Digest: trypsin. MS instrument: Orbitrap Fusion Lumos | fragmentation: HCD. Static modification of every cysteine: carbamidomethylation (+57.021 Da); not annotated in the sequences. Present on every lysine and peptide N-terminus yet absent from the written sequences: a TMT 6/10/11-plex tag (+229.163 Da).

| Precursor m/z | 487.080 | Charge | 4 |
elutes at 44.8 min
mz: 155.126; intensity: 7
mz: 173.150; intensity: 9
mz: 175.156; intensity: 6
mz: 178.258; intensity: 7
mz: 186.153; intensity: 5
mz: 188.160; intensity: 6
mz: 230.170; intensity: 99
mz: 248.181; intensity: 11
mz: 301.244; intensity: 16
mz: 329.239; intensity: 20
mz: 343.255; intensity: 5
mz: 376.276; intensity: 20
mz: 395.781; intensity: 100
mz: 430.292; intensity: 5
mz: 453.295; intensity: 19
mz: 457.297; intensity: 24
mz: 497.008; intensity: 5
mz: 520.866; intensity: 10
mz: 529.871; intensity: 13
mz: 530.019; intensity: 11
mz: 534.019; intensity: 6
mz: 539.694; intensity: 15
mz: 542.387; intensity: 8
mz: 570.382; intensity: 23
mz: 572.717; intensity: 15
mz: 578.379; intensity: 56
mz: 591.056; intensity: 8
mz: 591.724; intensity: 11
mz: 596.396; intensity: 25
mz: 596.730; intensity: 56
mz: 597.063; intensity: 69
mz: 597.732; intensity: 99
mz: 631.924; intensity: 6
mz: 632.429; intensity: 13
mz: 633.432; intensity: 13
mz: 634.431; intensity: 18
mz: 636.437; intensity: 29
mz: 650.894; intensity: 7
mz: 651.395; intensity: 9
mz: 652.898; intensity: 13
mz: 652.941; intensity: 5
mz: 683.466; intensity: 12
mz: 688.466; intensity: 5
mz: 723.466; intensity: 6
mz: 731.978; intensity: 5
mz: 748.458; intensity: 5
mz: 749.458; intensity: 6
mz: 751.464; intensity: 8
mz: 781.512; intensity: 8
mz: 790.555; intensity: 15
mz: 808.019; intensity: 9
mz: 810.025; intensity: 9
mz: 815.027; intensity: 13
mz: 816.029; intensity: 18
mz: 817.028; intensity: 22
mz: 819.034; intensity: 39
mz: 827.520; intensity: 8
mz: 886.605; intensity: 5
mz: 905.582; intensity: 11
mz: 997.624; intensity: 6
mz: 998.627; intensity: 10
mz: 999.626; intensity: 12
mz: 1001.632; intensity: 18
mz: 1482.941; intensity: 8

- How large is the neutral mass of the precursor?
  In daltons, 1944.291, from (m/z − 1.00728) × 4.

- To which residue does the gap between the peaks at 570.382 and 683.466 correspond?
  Observed difference: 113.084. Matching residue: leucine or isoleucine (L/I). Residue mass: 113.084.

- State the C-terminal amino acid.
  Lysine (K)

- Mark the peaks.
  376.276 is y1 +K, 790.555 is y3 +GK, 395.781 is y3^2, 905.582 is y4 +N(+0.98), 453.295 is y4^2, 631.924 is y5^2 +K, 688.466 is y6^2 +I, 497.008 is y7^3 +L, 539.694 is y8^3 +Q, 329.239 is b1 +V, 457.297 is b2 +Q, 570.382 is b3 +L, 683.466 is b4 +I, 520.866 is b5^2 +K, 578.379 is b6^2 +N(+0.98), 301.244 is a1, 542.387 is a3, 230.170 is intact tag

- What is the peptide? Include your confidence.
  VQLIKN(+0.98)GKK
Certainty: 99%

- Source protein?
  Small ribosomal subunit protein uS12 (Rps23, G3HIY3), residues 72 to 80.